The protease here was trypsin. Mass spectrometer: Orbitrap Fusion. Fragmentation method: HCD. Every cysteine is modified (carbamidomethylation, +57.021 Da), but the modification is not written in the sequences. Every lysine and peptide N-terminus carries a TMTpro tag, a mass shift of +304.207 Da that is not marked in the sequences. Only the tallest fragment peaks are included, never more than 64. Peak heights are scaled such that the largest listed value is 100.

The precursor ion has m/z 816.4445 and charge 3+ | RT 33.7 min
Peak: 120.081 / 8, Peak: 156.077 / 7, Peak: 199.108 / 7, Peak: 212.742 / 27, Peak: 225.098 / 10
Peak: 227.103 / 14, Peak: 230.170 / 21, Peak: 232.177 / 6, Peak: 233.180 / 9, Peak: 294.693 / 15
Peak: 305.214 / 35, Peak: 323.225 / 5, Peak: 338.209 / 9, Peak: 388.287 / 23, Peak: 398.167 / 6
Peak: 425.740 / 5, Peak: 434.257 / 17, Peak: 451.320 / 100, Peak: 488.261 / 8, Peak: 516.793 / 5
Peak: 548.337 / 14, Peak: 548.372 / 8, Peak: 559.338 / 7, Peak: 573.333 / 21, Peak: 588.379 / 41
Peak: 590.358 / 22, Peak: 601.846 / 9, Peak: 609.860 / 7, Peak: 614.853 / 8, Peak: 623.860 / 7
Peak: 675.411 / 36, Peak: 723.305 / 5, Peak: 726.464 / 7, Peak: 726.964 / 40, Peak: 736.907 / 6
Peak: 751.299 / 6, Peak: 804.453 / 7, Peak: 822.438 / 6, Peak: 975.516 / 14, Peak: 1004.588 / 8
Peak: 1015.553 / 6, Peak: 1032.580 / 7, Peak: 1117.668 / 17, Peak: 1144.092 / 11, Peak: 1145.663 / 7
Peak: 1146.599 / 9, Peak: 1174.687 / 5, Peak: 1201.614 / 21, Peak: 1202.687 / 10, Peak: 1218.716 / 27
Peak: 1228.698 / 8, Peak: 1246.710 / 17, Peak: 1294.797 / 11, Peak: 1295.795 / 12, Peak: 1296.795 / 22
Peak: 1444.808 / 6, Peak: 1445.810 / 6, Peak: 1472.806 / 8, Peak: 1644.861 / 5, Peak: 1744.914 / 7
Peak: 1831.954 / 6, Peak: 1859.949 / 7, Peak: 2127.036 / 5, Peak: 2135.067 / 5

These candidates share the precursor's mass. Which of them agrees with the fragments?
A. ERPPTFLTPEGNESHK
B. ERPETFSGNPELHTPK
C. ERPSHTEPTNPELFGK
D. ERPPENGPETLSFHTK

ERPPTFLTPEGNESHK, listed as A.

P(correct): 99%
Assignments:
ion	m/z
y1	451.320
y2	588.379
y2^2+	294.693
y3	675.411
y3^2+	338.209
y4	804.453
y6	975.516
y6^2+	488.261
y8	1201.614
b1	434.257
b2	590.358
b6	1032.580
b6^2+	516.793
b7	1145.663
b7^2+	573.333
b8	1246.710
b8^2+	623.860
b10	1472.806
b10^2+	736.907
b12^2+	822.438
b14	1859.949
b6-17	1015.553
b8-18	1228.698
b8-18^2+	614.853
a6	1004.588
a7	1117.668
a8	1218.716
a10	1444.808
a14	1831.954
internal PT	199.108
internal SH	225.098
internal PE	227.103
internal PEGN	398.167
imm(F)	120.081
cleaved tag	305.214
a10 iso1	1445.810